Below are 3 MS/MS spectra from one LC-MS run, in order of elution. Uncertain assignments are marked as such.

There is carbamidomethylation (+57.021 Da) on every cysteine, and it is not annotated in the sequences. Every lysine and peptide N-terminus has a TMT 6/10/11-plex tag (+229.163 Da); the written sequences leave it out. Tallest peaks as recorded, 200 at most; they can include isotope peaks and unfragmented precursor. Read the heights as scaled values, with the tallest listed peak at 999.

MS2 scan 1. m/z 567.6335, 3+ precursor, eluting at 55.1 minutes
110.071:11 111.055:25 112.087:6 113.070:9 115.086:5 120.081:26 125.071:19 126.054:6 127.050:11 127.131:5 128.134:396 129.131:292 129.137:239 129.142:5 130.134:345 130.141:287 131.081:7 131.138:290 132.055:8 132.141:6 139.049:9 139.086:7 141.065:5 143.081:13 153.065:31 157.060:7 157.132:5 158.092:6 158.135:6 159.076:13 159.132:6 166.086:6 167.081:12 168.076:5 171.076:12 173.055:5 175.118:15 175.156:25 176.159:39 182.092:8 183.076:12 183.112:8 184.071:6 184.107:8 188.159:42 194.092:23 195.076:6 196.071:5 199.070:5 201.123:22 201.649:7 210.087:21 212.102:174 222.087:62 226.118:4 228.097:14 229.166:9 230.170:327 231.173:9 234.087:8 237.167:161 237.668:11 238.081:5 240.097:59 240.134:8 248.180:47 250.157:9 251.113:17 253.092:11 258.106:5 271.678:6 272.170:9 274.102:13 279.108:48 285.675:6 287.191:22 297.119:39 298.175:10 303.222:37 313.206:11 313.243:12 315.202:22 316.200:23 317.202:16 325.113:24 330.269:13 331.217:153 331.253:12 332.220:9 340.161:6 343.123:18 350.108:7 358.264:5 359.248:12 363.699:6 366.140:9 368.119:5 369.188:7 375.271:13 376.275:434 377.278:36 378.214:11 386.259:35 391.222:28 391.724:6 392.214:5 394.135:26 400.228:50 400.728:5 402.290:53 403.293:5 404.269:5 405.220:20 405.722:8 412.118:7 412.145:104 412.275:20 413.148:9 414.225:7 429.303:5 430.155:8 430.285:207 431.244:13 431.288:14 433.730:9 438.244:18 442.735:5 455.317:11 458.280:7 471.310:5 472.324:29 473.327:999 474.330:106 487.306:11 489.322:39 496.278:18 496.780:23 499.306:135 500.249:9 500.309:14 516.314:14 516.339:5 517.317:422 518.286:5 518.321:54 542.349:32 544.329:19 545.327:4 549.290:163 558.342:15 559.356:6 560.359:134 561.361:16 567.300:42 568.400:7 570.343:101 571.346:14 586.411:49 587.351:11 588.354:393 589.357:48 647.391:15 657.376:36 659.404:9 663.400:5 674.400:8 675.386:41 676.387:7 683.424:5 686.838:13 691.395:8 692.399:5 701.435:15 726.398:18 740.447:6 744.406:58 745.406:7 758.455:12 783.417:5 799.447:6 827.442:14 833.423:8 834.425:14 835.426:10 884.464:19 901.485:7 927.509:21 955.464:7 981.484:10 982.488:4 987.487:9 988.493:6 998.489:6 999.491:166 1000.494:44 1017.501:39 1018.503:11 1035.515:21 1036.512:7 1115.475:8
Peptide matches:
1. TVSASS[Phospho]TGDLPK - 75%
2. TVSASST[Phospho]GDLPK - 20%
The site of the modification is ambiguous.
Peak assignments, assuming the first: {"127.131": "reporter", "128.134": "reporter", "129.131": "reporter", "129.137": "reporter", "129.142": "reporter", "130.134": "reporter", "130.141": "reporter", "131.081": "int(SA-CO)", "131.138": "reporter", "132.141": "reporter iso1", "141.065": "int(SA-H2O)", "159.076": "int(SA)", "173.055": "int(GD)", "230.170": "cleaved tag", "231.173": "cleaved tag iso1", "237.167": "y_2²⁺", "237.668": "y_2²⁺ iso1", "274.102": "int(TGD)", "303.222": "a_1", "331.217": "b_1", "332.220": "b_1 iso1", "358.264": "y_1-H2O", "359.248": "y_1-NH3", "376.275": "y_1", "377.278": "y_1 iso1", "402.290": "a_2", "403.293": "a_2 iso1", "412.275": "b_2-H2O", "430.285": "b_2", "431.288": "b_2 iso1", "455.317": "y_2-H2O", "473.327": "y_2", "474.330": "y_2 iso1", "489.322": "a_3", "499.306": "b_3-H2O", "500.309": "b_3-H2O iso1", "517.317": "b_3", "518.321": "b_3 iso1", "560.359": "a_4", "561.361": "a_4 iso1", "568.400": "y_3-H2O", "570.343": "b_4-H2O", "571.346": "b_4-H2O iso1", "586.411": "y_3", "588.354": "b_4", "589.357": "b_4 iso1", "647.391": "a_5", "657.376": "b_5-H2O", "675.386": "b_5", "676.387": "b_5 iso1", "683.424": "y_4-H2O", "701.435": "y_4", "740.447": "y_5-H2O", "744.406": "b_6-H3PO4", "745.406": "b_6-H3PO4 iso1", "758.455": "y_5", "1017.501": "b_9-H3PO4", "1018.503": "b_9-H3PO4 iso1", "1115.475": "b_9"}

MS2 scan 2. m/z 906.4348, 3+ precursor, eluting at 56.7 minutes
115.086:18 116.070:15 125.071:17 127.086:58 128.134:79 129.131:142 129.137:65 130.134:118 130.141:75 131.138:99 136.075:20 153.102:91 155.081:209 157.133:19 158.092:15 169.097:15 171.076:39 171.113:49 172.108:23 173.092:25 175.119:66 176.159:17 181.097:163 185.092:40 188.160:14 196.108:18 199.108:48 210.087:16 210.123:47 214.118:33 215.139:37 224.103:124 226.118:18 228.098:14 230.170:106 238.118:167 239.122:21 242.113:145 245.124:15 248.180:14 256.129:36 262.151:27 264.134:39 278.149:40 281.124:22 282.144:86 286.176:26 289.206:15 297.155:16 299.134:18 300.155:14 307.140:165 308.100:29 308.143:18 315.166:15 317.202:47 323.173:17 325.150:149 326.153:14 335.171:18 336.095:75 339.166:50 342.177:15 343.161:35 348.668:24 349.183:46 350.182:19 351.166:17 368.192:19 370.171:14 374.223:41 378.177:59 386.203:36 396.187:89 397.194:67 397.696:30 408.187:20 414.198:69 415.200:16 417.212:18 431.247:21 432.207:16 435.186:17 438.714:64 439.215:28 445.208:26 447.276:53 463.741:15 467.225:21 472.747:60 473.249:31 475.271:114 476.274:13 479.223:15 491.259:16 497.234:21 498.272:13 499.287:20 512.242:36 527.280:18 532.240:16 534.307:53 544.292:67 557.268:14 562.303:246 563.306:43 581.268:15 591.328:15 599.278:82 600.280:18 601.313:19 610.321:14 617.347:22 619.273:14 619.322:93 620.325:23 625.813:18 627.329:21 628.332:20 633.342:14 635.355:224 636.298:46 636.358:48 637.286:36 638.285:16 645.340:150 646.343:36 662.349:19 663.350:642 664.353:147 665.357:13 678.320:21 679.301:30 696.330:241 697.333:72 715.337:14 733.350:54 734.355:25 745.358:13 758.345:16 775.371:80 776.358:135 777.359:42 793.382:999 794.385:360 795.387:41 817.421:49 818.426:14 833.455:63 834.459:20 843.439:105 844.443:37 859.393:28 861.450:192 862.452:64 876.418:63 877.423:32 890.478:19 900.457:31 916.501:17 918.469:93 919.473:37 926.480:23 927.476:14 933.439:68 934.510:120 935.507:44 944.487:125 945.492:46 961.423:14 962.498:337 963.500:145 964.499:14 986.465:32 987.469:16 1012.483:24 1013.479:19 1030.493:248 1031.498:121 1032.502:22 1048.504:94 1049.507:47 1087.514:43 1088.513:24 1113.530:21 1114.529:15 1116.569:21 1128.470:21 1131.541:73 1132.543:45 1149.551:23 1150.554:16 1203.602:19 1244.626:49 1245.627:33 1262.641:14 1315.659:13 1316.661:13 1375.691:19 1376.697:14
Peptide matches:
1. SGTSTPTTPGSTAITPGT[Phospho]PPSYSSR - 99%
Precursor error: +1.1 ppm
Order not shown by the fragments: P6-T7, P9-G10, T12-A13, I14-T15, P16-T18
Peak assignments: {"127.086": "int(PG-CO)", "128.134": "reporter", "129.131": "reporter", "129.137": "reporter", "130.134": "reporter", "130.141": "reporter", "131.138": "reporter", "136.075": "imm. Y", "155.081": "int(PG)", "158.092": "y_1-NH3", "171.113": "int(TP-CO)", "173.092": "int(TA)", "175.119": "y_1", "181.097": "int(TP-H2O)", "185.092": "int(PS)", "199.108": "int(TP)", "215.139": "int(IT)", "224.103": "int(PGS-H2O)", "230.170": "cleaved tag", "238.118": "int(TPG-H2O)", "239.122": "int(TPG-H2O) iso1", "242.113": "int(PGS)", "245.124": "y_2-NH3", "256.129": "int(TPG)", "262.151": "y_2", "264.134": "int(PPS-H2O)", "282.144": "int(PPS)", "286.176": "int(TAI)", "289.206": "a_1", "300.155": "int(TPT)", "317.202": "b_1", "336.095": "int(PGT[Phospho])", "343.161": "int(TPGS)", "348.668": "y_6²⁺", "349.183": "y_3", "374.223": "b_2", "414.198": "int(PGSTA)", "415.200": "int(PGSTA) iso1", "435.186": "int(PSYS)", "438.714": "y_8-H3PO4²⁺", "439.215": "y_8-H3PO4²⁺ iso1", "445.208": "int(PPSY)", "447.276": "a_3", "467.225": "y_9-H3PO4²⁺", "475.271": "b_3", "476.274": "b_3 iso1", "512.242": "y_4", "527.280": "int(PGSTAI)", "532.240": "int(PPSYS)", "534.307": "a_4", "544.292": "b_4-H2O", "562.303": "b_4", "563.306": "b_4 iso1", "581.268": "y_5-H2O", "599.278": "y_5", "600.280": "y_5 iso1", "619.273": "int(PPSYSS)", "635.355": "a_5", "636.358": "a_5 iso1", "645.340": "b_5-H2O", "646.343": "b_5-H2O iso1", "663.350": "b_5", "664.353": "b_5 iso1", "665.357": "b_5 iso2", "678.320": "y_6-H2O", "679.301": "y_6-NH3", "696.330": "y_6", "697.333": "y_6 iso1", "775.371": "y_7-H2O", "776.358": "y_7-NH3", "777.359": "y_7-NH3 iso1", "793.382": "y_7", "794.385": "y_7 iso1", "795.387": "y_7 iso2", "833.455": "a_7", "834.459": "a_7 iso1", "843.439": "b_7-H2O", "844.443": "b_7-H2O iso1", "861.450": "b_7", "862.452": "b_7 iso1", "876.418": "y_8-H3PO4", "877.423": "y_8-H3PO4 iso1", "933.439": "y_9-H3PO4", "944.487": "b_8-H2O", "945.492": "b_8-H2O iso1", "962.498": "b_8", "963.500": "b_8 iso1", "964.499": "b_8 iso2", "1030.493": "y_10-H3PO4", "1031.498": "y_10-H3PO4 iso1", "1032.502": "y_10-H3PO4 iso2", "1116.569": "b_10", "1128.470": "y_10", "1131.541": "y_11-H3PO4", "1132.543": "y_11-H3PO4 iso1", "1203.602": "b_11", "1244.626": "y_12-H3PO4", "1245.627": "y_12-H3PO4 iso1", "1315.659": "y_13-H3PO4", "1316.661": "y_13-H3PO4 iso1", "1375.691": "b_13", "1376.697": "b_13 iso1"}

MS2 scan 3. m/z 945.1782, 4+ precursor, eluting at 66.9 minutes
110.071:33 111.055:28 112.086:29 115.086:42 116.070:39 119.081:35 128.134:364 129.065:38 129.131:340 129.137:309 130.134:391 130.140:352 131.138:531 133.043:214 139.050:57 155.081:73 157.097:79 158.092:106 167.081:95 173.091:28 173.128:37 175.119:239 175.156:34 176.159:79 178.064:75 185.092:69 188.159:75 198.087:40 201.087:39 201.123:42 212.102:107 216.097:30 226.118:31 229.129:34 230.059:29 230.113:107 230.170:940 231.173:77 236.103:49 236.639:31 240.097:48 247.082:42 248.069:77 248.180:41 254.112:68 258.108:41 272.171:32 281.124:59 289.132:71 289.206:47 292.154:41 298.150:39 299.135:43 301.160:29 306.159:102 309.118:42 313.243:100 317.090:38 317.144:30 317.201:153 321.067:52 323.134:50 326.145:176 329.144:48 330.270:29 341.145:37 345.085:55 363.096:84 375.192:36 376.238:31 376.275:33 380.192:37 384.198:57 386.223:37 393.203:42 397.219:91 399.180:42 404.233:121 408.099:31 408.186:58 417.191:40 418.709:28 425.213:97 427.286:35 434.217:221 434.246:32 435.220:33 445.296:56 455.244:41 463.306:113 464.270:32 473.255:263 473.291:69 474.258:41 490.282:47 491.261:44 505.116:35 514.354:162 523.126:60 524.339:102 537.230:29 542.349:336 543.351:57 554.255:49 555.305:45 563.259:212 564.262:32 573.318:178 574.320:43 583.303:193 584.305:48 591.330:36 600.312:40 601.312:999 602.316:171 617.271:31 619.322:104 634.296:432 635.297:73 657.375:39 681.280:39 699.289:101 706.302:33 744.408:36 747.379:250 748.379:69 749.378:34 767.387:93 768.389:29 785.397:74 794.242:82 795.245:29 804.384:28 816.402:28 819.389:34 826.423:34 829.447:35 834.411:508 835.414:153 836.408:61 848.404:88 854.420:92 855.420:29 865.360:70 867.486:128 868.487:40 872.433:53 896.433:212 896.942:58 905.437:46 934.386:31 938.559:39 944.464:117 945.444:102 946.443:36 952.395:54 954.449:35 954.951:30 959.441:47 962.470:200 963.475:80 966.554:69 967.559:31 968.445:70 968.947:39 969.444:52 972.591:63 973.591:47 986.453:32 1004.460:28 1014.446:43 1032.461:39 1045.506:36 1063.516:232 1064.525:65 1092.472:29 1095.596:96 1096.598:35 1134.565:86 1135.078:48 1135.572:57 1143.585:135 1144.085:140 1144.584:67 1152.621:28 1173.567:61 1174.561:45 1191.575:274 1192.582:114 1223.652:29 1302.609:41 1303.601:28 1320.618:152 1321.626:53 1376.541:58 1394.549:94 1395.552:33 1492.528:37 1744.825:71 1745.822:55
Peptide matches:
1. SSS[Phospho]QPSSCCSDPSKPGGNVEGATQSLAEQMR - 70%
2. SSSQPS[Phospho]SCCSDPSKPGGNVEGATQSLAEQMR - 20%
The site of the modification is ambiguous.
Peak assignments, assuming the first: {"112.086": "imm. R-NH3", "128.134": "reporter", "129.065": "int(GA)", "129.131": "reporter", "129.137": "reporter", "130.134": "reporter", "130.140": "reporter", "131.138": "reporter", "133.043": "imm. C(cam)", "155.081": "int(PG)", "157.097": "int(PS-CO)", "158.092": "y_1-NH3", "167.081": "int(PS-H2O)", "173.091": "int(AT)", "173.128": "int(SL-CO)", "175.119": "y_1", "185.092": "int(PS)", "198.087": "int(QS-H2O)", "201.087": "int(AE)", "201.123": "int(SL)", "212.102": "int(PGG)", "216.097": "int(QS)", "226.118": "int(QP)", "230.059": "int(SC-H2O)", "230.113": "int(TQ)", "230.170": "cleaved tag", "231.173": "cleaved tag iso1", "240.097": "int(EQ-H2O)", "248.069": "int(SC)", "258.108": "int(EQ)", "289.132": "y_2-NH3", "289.206": "a_1", "299.135": "int(TQS-H2O)", "306.159": "y_2", "317.144": "int(TQS)", "317.201": "b_1", "321.067": "int(CC)", "326.145": "int(PGGN)", "329.144": "int(AEQ)", "345.085": "int(CSD-H2O)", "363.096": "int(CSD)", "376.238": "a_2", "386.223": "b_2-H2O", "404.233": "b_2", "408.099": "int(SCC)", "417.191": "y_3-NH3", "425.213": "int(PGGNV)", "427.286": "int(SK-H2O)", "434.217": "y_3", "435.220": "y_3 iso1", "445.296": "int(SK)", "473.255": "b_3-H3PO4", "474.258": "b_3-H3PO4 iso1", "523.126": "int(CCSD)", "524.339": "int(PSK-H2O)", "542.349": "int(PSK)", "543.351": "int(PSK) iso1", "554.255": "int(PGGNVE)", "563.259": "y_4", "564.262": "y_4 iso1", "601.312": "b_4-H3PO4", "602.316": "b_4-H3PO4 iso1", "617.271": "y_5-NH3", "634.296": "y_5", "635.297": "y_5 iso1", "657.375": "int(DPSK)", "681.280": "b_4-H2O", "699.289": "b_4", "747.379": "y_6", "748.379": "y_6 iso1", "749.378": "y_6 iso2", "785.397": "b_6-H3PO4", "816.402": "y_7-H2O", "834.411": "y_7", "835.414": "y_7 iso1", "865.360": "b_6-H2O", "872.433": "b_7-H3PO4", "952.395": "b_7-H2O", "962.470": "y_8", "963.475": "y_8 iso1", "968.445": "b_14-H3PO4²⁺", "968.947": "b_14-H3PO4²⁺ iso1", "969.444": "b_14-H3PO4²⁺ iso2", "1032.461": "b_8-H3PO4", "1045.506": "y_9-H2O", "1063.516": "y_9", "1064.525": "y_9 iso1", "1143.585": "y_20²⁺", "1144.085": "y_20²⁺ iso1", "1144.584": "y_20²⁺ iso2", "1173.567": "y_11-H2O", "1174.561": "y_11-H2O iso1", "1191.575": "y_11", "1192.582": "y_11 iso1", "1302.609": "y_12-H2O", "1320.618": "y_12", "1321.626": "y_12 iso1", "1394.549": "b_11-H3PO4", "1395.552": "b_11-H3PO4 iso1", "1492.528": "b_11", "1744.825": "y_17", "1745.822": "y_17 iso1"}

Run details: Sample organism: Homo sapiens. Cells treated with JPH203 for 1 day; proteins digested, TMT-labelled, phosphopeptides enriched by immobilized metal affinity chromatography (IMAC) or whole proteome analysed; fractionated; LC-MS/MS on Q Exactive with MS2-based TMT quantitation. The protein sample was treated with trypsin for digestion. Measured on Q Exactive.